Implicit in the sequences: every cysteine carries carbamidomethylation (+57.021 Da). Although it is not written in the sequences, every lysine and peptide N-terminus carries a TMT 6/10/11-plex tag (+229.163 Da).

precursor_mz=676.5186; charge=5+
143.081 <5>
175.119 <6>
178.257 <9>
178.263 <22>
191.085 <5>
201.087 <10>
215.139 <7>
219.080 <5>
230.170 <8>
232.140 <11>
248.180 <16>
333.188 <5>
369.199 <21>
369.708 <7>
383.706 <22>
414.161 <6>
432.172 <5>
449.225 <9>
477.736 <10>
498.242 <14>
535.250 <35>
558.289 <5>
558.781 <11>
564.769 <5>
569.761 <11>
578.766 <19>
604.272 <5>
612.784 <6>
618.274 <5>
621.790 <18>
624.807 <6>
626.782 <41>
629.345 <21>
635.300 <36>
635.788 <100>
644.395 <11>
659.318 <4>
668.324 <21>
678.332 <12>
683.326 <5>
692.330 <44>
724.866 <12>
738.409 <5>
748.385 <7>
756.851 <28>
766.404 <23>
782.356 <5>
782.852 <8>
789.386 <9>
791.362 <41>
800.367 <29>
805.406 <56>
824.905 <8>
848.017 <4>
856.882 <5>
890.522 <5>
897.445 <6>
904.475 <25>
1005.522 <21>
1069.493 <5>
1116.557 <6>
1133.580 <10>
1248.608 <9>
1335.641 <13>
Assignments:
* 175.119 = y1
* 232.140 = y2
* 369.199 = y3
* 498.242 = y4
* 635.300 = y5
* 748.385 = y6
* 805.406 = y7
* 904.475 = y8
* 1005.522 = y9
* 1133.580 = y10
* 1248.608 = y11
* 624.807 = y11++
* 1335.641 = y12
* 668.324 = y12++
* 724.866 = y13++
* 789.386 = y14++
* 824.905 = y15++
* 629.345 = b4
* 766.404 = b5
* 383.706 = b5++
* 897.445 = b6
* 449.225 = b6++
* 477.736 = b7++
* 1069.493 = b8
* 535.250 = b8++
* 578.766 = b9++
* 635.788 = b10++
* 692.330 = b11++
* 756.851 = b12++
* 800.367 = b13++
* 618.274 = y5-NH3
* 1116.557 = y10-NH3
* 558.289 = y10-H2O++
* 558.781 = y10-NH3++
* 659.318 = y12-H2O++
* 569.761 = b9-H2O++
* 626.782 = b10-H2O++
* 683.326 = b11-H2O++
* 791.362 = b13-H2O++
* 856.882 = b14-H2O++
* 738.409 = a5
* 191.085 = internal-SM-CO
* 201.087 = internal-AE
* 219.080 = internal-SM
* 432.172 = internal-SDQT
* 230.170 = intact tag
Candidates, best first:
- GVNEHMGDSNLESMAELSDQTVGIHEHGR (99%)
PTMs: only the fixed ones
Molecular formula: C135[13C]4H221N42[15N]O51S2
Calculated mass: 3377.5568 Da
Error: -0.0 ppm
Explained intensity: 84%
Bond coverage: 25 of 28
Neutral mass: 3377.557 Da

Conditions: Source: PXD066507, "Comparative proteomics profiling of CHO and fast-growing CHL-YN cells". The sample was obtained from Cricetulus griseus. Sample details: tmt channels: CHO-K1-IgG cells, CHL-YN-IgG cells, lung tissue (triplicates); fraction: 23. Protease used: trypsin. These are HCD spectra acquired on Orbitrap Fusion Lumos.